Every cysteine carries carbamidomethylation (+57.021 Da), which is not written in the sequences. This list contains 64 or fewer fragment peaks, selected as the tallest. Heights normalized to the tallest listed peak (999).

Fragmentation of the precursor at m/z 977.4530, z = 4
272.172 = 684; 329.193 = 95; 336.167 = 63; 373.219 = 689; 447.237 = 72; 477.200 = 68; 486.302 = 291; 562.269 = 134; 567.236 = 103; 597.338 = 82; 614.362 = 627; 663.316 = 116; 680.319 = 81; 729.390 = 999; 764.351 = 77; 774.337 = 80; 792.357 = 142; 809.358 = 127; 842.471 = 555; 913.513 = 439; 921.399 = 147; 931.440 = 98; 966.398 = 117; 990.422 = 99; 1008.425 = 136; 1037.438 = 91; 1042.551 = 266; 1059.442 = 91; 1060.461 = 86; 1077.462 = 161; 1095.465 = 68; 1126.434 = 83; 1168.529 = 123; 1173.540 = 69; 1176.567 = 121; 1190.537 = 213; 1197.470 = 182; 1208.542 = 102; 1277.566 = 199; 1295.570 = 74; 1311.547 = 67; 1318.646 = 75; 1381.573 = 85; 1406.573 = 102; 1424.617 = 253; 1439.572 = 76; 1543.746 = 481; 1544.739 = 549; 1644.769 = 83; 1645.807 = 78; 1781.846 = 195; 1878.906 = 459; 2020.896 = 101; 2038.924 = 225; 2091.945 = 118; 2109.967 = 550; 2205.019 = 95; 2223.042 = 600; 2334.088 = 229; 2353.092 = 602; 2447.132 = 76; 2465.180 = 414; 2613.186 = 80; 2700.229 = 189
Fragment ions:
y2+: 272.172
int PHT: 336.167
y3+: 373.219
b3+: 447.237
int SM(+15.99)IE: 477.200
y4+: 486.302
b4+: 562.269
y5-NH3+: 597.338
y5+: 614.362
b5+: 663.316
y18+++: 680.319
y6+: 729.390
b6-H2O+: 774.337
b6+: 792.357
y7+: 842.471
y8+: 913.513
b7+: 921.399
y17-NH3++: 931.440
b8-H2O+: 990.422
b8+: 1008.425
y9+: 1042.551
b9-H2O+: 1077.462
b9+: 1095.465
b20-H2O++: 1173.540
y21++: 1176.567
b10-H2O+: 1190.537
b10+: 1208.542
b11-H2O+: 1277.566
b11+: 1295.570
b12-H2O+: 1424.617
y14+: 1543.746
y14+ isotope: 1544.739
y15+: 1644.769
y16+: 1781.846
y17+: 1878.906
y18-H2O+: 2020.896
y18+: 2038.924
y19-H2O+: 2091.945
y19+: 2109.967
y20-H2O+: 2205.019
y20+: 2223.042
y21-H2O+: 2334.088
y22-H2O+: 2447.132
y22+: 2465.180
b23-CH4SO+: 2613.186
Top hit: FIWDTEESSLSM(+15.99)IELACPHTPESGMEALDQITPR [0.99]
PTMs: oxidation on M12 | Formula: C168H260N42O59S3 | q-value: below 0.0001 | Source protein: AA1-like domain-containing protein (SMACR_04579, A0A8S9A4B2) | Residues: 114-147 | Stretches of unproven order: F1-W3, P21-M25, P33-R34

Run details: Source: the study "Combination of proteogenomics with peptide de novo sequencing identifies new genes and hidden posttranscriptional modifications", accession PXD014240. Sample species: Sordaria macrospora. The digestion used trypsin.